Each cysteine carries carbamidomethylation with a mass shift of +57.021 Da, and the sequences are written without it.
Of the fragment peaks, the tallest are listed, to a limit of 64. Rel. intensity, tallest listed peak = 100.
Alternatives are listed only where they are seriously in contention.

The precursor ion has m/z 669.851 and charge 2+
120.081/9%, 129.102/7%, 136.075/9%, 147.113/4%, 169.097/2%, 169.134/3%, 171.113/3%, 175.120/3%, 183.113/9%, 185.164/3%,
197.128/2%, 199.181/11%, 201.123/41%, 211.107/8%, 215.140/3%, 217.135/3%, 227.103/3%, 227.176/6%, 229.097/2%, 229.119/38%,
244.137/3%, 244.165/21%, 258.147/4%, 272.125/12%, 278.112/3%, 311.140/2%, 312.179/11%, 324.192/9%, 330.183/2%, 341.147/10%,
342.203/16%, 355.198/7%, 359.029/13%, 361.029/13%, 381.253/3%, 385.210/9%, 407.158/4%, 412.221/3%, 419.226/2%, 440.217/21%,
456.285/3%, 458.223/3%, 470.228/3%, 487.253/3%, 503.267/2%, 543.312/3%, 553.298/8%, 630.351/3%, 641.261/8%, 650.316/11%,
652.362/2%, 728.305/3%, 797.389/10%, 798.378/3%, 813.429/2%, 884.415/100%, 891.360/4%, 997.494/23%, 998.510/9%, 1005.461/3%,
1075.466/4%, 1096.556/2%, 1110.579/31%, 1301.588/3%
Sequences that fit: {"EVLISFYNEPK": 0.99}
Modified residues: none
Theoretical neutral mass: 1337.6867 Da
Matched intensity: 67%
Backbone bonds with an ion: 8 of 10
From protein: RNA-binding protein 5-like (LOC113499212, A0A7E5W5A0)
Residues: 281-291
Species: Trichoplusia ni
Order not shown by the fragments: E1-V2, N8-E9
Fragment annotation:
  147.113 y1
  244.165 y2
  487.253 y4
  650.316 y5
  797.389 y6
  884.415 y7
  997.494 y8
  1110.579 y9
  229.119 b2
  342.203 b3
  129.102 y1-H2O
  355.198 y3-H2O
  470.228 y4-NH3
  211.107 b2-H2O
  324.192 b3-H2O
  201.123 a2
  199.181 int. LI-CO
  227.103 int. EP
  227.176 int. LI
  278.112 int. YN
  311.140 int. FY
  341.147 int. NEP
  407.158 int. YNE
  120.081 Imm-F
  136.075 Imm-Y

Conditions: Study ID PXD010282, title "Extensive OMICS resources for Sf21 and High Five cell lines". Organisms in this study: Spodoptera frugiperda and Trichoplusia ni. Recorded for this sample: strain: High Five; material: cells; extract: tryptic peptides, high pH reversed-phase prefractionated; method: MaxQuant Andromeda peak list, HCD FTMS. Enzyme: trypsin. These are deconvoluted peaks, so an ion of higher charge, the precursor included, can appear at its 1+ m/z.